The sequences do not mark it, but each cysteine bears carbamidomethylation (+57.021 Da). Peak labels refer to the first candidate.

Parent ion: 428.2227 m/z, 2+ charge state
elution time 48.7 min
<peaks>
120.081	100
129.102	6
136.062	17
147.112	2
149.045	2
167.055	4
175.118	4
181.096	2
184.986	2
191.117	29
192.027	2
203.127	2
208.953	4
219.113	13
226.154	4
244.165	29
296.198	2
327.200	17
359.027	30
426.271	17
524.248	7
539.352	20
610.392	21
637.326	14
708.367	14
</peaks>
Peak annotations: 120.08 -> imm F | 244.17 -> y2 | 191.12 -> a2 | 610.39 -> y6-H3PO4 | 539.35 -> y5-H3PO4 | 426.27 -> y4-H3PO4 | 327.20 -> y3-H3PO4 | 708.37 -> y6 | 637.33 -> y5 | 219.11 -> b2 | 524.25 -> y4 | 129.10 -> y1-H2O | 226.15 -> y2-H2O | 147.11 -> y1
Peptide: FALVT[Phospho]PK (0.95); or FAIS[Phospho]LPK (0.05)
Monoisotopic mass: 854.4303 Da
Precursor error: +0.6 ppm
Share of listed intensity explained: 81%
Bond coverage: 5 of 6
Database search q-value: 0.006

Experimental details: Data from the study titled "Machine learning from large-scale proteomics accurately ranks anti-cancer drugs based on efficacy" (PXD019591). This sample is of Homo sapiens origin. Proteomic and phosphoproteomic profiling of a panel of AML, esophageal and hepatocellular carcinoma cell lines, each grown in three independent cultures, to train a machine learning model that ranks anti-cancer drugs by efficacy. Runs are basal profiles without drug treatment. Experimental condition: material: cancer cell line. Peptides were generated by digestion with trypsin. The instrument in this experiment was Q Exactive Plus.